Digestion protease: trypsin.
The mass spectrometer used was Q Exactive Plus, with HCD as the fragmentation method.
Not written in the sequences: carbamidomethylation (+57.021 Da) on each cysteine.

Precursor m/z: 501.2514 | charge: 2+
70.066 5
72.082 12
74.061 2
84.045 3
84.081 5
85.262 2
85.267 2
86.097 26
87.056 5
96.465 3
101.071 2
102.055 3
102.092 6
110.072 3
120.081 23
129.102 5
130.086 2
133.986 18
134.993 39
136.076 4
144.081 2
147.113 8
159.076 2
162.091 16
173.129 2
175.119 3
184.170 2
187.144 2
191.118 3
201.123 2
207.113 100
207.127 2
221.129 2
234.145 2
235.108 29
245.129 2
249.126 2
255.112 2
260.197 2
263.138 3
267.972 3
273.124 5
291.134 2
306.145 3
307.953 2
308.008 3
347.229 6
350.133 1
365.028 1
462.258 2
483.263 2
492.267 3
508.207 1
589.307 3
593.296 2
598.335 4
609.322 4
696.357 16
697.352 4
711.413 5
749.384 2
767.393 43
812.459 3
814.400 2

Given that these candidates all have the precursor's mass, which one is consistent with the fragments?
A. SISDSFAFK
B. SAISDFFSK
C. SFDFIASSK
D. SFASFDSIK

Candidate D, SFASFDSIK. Match counts for b and y ions: 2 for A, 3 for B, 5 for C and 9 for D.

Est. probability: 0.99
Assignments: [(84.081, "Imm-K-17"), (86.097, "Imm-L/I"), (120.081, "Imm-F"), (129.102, "y1-18"), (130.086, "y1-17"), (147.113, "y1"), (159.076, "int. AS"), (173.129, "int. SI-28"), (201.123, "int. SI"), (207.113, "a2"), (235.108, "b2"), (260.197, "y2"), (306.145, "b3"), (347.229, "y3"), (350.133, "int. SFD"), (462.258, "y4"), (609.322, "y5"), (696.357, "y6"), (749.384, "y7-18"), (767.393, "y7")]